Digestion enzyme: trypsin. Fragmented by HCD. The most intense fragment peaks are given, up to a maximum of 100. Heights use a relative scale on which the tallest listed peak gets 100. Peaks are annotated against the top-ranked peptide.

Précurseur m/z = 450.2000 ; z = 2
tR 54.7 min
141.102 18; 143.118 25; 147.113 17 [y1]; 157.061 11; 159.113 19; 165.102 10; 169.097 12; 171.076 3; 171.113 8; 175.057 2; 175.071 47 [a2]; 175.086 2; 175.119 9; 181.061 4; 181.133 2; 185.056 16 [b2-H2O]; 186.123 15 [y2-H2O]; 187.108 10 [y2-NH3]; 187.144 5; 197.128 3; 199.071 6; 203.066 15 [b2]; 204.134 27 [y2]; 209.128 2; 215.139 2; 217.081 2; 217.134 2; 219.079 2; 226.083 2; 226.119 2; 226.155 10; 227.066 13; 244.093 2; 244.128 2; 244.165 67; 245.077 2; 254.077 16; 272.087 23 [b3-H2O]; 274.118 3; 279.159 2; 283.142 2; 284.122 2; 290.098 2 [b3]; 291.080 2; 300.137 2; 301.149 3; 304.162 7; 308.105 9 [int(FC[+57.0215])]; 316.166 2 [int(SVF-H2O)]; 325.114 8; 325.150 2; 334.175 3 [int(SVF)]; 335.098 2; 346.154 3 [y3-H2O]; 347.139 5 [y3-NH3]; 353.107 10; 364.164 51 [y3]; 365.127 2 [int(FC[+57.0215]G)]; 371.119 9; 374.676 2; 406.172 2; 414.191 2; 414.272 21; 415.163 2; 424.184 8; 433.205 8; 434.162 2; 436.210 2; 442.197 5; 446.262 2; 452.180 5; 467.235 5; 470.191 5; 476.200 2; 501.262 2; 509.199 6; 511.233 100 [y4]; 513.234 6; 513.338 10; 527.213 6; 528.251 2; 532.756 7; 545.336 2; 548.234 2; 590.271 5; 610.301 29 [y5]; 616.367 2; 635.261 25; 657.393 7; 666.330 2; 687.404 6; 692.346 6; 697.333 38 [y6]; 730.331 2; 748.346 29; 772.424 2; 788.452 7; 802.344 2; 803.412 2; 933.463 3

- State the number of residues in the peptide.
  8 residues in total.

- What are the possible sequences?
  #1 DSSVFC[+57.0215]GK: 99%

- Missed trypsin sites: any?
  Missed sites: 0.

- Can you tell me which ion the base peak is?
  The m/z 511.233 peak is y4, meaning the last 4 residues (FCGK), charge 1+.

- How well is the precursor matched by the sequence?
  m/z calculated: 450.2000. Resulting error: 0.0 ppm.